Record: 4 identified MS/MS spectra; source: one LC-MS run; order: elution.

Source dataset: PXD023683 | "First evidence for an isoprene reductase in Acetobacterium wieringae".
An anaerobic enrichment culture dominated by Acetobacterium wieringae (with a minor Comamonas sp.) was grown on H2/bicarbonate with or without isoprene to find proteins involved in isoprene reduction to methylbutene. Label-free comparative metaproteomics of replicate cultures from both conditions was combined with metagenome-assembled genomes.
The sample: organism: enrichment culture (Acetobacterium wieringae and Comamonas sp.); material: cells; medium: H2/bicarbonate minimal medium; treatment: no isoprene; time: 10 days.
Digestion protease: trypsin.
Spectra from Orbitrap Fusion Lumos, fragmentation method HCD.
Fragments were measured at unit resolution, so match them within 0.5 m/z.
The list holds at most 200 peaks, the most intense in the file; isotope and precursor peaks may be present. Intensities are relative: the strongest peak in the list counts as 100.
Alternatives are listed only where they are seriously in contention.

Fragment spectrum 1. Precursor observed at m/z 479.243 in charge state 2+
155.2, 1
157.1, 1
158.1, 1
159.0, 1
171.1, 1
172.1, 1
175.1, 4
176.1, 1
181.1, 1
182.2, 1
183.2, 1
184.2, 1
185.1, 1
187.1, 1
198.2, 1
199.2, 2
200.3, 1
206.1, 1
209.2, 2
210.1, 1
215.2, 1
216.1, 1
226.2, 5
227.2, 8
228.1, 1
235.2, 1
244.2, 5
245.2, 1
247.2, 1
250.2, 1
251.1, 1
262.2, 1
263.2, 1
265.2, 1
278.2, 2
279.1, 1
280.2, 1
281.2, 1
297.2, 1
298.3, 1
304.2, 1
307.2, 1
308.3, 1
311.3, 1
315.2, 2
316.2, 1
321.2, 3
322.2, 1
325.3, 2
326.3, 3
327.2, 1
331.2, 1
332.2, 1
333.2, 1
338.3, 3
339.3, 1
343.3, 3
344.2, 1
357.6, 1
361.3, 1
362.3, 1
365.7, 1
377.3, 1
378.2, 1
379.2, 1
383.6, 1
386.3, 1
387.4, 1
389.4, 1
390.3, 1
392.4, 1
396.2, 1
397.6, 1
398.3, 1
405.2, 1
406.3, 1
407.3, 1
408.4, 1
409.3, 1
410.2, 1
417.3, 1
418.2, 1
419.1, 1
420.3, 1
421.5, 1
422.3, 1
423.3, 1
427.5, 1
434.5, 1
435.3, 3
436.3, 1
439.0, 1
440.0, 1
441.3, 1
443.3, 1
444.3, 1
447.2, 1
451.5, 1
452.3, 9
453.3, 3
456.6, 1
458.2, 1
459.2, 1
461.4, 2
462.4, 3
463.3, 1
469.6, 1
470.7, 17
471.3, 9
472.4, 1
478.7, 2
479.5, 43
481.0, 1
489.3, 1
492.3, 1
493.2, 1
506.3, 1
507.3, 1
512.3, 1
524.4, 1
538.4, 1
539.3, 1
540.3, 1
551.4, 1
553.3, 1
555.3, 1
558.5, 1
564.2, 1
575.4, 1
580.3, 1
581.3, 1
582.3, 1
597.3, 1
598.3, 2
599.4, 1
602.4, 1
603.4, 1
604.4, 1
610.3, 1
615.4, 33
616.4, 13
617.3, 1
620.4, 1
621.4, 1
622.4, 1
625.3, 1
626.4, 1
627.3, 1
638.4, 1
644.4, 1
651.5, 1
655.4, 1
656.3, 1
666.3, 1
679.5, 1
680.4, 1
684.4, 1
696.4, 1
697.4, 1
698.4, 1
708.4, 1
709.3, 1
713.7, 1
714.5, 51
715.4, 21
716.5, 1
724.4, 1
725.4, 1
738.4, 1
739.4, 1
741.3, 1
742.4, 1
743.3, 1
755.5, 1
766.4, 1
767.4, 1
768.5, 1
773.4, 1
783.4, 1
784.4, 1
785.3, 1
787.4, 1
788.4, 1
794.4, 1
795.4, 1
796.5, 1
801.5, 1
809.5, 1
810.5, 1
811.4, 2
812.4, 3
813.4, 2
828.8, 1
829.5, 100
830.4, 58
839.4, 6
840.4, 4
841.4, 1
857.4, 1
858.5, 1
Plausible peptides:
* KDVYNYR, almost certain, 99%
Molecular formula: C43H64N12O13
Calculated mass: 956.4716 Da
Fragment assignments:
ion	m/z
y6	829.5
y6 13C	830.4
y5	714.5
y4	615.4
y5 13C	715.4
y4 13C	616.4
y3	452.3
b2-NH3	227.2
b2-H2O	226.2
b2	244.2
y1	175.1
y3-NH3	435.3
y6-NH3	812.4
y2-NH3	321.2
y2	338.3
b3	343.3
b3-NH3	326.3
y3 13C	453.3
y4-NH3	598.3
y6-NH3 13C	813.4
y3-NH3 13C	436.3
y4-NH3 13C	599.4

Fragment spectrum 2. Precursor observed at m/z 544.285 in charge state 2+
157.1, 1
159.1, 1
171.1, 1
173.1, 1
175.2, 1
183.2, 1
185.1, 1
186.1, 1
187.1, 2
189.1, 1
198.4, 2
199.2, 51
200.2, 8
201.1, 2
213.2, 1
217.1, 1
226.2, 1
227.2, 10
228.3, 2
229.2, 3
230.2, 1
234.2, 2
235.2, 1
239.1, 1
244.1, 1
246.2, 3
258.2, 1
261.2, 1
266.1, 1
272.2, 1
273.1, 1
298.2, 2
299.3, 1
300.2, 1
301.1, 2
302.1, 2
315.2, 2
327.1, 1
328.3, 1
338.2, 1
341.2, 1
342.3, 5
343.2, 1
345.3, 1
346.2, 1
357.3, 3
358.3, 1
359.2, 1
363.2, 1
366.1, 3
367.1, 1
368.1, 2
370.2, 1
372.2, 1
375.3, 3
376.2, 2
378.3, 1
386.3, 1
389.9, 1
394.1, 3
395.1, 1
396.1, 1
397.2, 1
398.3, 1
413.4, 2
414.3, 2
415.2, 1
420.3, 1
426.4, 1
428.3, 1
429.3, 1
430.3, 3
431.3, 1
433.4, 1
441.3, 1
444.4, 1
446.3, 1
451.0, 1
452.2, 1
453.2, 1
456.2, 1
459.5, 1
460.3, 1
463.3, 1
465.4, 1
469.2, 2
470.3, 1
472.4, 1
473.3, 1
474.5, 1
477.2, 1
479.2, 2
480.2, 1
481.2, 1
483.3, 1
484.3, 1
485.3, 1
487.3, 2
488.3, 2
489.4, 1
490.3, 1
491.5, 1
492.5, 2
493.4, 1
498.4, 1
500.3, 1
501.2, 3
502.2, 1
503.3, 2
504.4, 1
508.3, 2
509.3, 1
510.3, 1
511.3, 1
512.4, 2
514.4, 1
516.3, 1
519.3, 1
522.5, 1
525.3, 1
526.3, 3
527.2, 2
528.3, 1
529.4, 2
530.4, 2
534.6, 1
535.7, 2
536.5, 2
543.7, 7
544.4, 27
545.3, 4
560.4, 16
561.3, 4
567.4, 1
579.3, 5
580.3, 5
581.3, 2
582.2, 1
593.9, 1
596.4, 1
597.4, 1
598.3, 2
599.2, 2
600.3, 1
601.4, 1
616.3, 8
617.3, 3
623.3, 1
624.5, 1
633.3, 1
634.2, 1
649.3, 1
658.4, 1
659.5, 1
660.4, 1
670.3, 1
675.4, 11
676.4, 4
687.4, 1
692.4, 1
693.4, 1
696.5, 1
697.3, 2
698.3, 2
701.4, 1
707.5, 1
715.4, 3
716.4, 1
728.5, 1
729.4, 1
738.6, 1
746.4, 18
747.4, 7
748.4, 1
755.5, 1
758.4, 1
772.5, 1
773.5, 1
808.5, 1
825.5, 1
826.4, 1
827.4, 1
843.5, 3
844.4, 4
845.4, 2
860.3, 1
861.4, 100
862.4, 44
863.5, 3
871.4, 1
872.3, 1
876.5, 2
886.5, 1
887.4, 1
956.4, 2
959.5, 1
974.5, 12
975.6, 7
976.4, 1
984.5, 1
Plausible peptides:
* LIDADGQEVK, almost certain, 99%
Molecular formula: C46H78N12O18
Calculated mass: 1086.5557 Da
Fragment assignments:
ion	m/z
y8	861.4
a2	199.2
y8 13C	862.4
y7	746.4
y5	560.4
y9	974.5
y6	675.4
b2	227.2
y7 13C	747.4
y9 13C	975.6
b3	342.3
y5 13C	561.3
y8-NH3	844.4
y6 13C	676.4
y3	375.3
y3-H2O	357.3
y2	246.2
y2-NH3	229.2
y8-H2O	843.5
y8-NH3 13C	845.4

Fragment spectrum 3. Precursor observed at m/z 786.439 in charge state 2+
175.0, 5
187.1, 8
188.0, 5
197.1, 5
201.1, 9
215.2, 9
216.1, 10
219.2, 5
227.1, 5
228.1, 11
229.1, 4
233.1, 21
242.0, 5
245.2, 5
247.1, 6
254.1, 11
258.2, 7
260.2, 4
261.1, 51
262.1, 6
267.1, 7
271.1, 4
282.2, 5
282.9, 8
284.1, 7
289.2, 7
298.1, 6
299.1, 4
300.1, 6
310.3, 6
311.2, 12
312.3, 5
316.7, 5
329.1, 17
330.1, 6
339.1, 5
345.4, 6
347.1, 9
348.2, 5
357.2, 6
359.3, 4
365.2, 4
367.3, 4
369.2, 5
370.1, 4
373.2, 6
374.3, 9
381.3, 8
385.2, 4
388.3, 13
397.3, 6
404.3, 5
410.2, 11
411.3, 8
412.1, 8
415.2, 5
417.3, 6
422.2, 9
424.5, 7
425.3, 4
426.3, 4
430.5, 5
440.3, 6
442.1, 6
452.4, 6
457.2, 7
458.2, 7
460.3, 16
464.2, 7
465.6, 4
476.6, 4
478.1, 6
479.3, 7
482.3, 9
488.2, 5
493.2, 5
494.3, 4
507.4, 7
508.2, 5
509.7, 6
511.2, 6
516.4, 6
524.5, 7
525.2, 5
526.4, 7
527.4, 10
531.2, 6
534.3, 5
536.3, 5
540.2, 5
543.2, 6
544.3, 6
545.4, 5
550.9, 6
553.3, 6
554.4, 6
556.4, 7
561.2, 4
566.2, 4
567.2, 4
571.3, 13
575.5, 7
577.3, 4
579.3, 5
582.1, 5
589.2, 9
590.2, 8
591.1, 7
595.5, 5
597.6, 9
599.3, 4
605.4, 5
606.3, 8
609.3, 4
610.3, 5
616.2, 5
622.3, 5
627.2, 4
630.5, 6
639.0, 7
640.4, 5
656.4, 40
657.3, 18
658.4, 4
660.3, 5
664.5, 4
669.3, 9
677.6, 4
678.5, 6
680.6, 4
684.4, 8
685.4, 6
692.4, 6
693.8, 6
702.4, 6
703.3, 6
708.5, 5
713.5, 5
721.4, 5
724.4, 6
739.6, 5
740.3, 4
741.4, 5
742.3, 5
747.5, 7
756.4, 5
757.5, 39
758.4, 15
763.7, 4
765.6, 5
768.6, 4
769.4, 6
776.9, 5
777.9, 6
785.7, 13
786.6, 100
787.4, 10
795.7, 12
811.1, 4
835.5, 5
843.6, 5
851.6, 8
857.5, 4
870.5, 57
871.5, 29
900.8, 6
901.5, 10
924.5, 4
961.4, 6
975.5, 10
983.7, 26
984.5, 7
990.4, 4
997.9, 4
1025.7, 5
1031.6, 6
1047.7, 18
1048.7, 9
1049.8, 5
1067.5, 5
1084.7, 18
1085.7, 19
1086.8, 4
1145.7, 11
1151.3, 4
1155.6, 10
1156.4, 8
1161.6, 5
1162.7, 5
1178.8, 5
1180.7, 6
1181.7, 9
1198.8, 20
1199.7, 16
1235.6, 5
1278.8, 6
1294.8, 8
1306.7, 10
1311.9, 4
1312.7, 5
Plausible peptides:
* MEINTILTPVLAEK, almost certain, 99%
Molecular formula: C70H122N16O22S
Calculated mass: 1570.8640 Da
Fragment assignments:
ion	m/z
y8	870.5
b2	261.1
y6	656.4
y7	757.5
y8 13C	871.5
y9	983.7
a2	233.1
y11	1198.8
y10	1084.7
y6 13C	657.3
y4 or a4	460.3
y11 13C	1199.7
y7 13C	758.4
b5-H2O	571.3
y3	347.1
b3	374.3
b5	589.2
b6-H2O	684.4
y9 13C	984.5
y2-H2O	258.2
b6	702.4
b4	488.2
y12	1311.9
a5	561.2

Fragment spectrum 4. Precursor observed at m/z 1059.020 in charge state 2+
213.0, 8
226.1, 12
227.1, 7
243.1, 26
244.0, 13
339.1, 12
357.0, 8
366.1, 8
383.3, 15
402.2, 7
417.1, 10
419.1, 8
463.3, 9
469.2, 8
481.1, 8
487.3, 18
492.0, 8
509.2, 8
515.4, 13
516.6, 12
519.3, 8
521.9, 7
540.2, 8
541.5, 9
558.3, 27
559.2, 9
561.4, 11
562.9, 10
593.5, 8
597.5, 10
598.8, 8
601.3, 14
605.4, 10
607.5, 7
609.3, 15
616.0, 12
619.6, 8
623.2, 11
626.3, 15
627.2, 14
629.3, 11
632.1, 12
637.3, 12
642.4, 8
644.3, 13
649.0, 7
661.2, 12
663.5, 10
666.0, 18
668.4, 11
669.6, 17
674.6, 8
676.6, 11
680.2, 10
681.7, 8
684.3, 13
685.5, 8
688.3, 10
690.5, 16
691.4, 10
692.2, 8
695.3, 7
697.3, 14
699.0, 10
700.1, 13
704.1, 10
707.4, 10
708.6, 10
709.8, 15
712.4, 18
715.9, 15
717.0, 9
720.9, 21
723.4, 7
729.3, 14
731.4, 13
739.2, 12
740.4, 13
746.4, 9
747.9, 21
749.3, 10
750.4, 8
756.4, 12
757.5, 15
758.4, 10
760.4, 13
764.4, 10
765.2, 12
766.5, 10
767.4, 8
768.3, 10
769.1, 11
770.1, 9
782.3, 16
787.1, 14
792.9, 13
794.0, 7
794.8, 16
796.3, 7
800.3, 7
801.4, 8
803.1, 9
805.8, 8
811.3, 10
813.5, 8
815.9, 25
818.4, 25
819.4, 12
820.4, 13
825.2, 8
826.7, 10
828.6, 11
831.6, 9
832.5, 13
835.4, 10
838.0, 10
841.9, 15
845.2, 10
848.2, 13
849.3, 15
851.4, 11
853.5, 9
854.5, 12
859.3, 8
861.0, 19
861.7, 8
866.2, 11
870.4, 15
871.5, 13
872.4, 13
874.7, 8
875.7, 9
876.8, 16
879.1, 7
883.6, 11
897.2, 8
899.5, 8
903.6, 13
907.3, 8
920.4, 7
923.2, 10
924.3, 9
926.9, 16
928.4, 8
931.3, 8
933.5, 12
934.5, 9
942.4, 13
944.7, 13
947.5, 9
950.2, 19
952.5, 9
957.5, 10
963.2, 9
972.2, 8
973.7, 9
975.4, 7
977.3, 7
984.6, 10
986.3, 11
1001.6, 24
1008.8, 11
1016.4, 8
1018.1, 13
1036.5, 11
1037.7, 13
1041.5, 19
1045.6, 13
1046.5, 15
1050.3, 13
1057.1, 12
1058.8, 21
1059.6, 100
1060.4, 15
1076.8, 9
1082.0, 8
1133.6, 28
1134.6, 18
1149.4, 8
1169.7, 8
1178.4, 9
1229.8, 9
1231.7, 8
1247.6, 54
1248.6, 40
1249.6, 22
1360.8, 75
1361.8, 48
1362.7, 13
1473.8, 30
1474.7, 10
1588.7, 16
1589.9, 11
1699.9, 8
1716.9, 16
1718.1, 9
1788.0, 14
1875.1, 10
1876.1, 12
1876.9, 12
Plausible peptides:
* NQSAQDIINSIDEMAAQIR, almost certain, 99%
Molecular formula: C86H145N27O33S
Calculated mass: 2116.0219 Da
Fragment assignments:
ion	m/z
y12	1360.8
y11	1247.6
y12 13C	1361.8
y11 13C	1248.6
y13	1473.8
y10	1133.6
y5	558.3
b2	243.1
y7	818.4
y4	487.3
y10 13C	1134.6
y14	1588.7
y15	1716.9
b7	757.5
y9	1046.5
b8	870.4
b6-H2O	626.3
y16	1788.0
b6	644.3
prec-H2O^2+	1050.3
b7-NH3	740.4
y7 13C	819.4
y17 13C	1876.1
y8	933.5
b2-NH3	226.1
y14 13C	1589.9
b9	984.6
y13 13C	1474.7
y17	1875.1
y5 13C	559.2
y15 13C	1718.1
y8 13C	934.5